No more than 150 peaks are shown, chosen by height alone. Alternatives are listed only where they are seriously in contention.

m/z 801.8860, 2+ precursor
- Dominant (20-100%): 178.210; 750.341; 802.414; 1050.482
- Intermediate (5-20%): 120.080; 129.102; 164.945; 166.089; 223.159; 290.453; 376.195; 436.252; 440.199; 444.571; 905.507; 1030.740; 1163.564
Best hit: [Acetyl]-M[Oxidation]LHLNSVPEDYAR
Conf.: fairly high, 90%
Could also be: none
Intensity explained: 37% | Organism: Trichoplusia ni | Neutral mass: 1601.757 Da | Residues whose order the peaks leave open: M1-H3, N5-V7, P8-R13
Annotation:
| m/z | ion |
|---|---|
| 750.341 | y6 |
| 1050.482 | y9 |
| 1163.564 | y10 |
| 440.199 | b3 |
| 376.195 | b3-CH4SO |

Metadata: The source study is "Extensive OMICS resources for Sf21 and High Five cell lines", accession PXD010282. Species in the dataset: Spodoptera frugiperda and Trichoplusia ni. The sample was digested using trypsin. Fragment peaks have been charge-reduced to 1+ wherever their charge could be determined.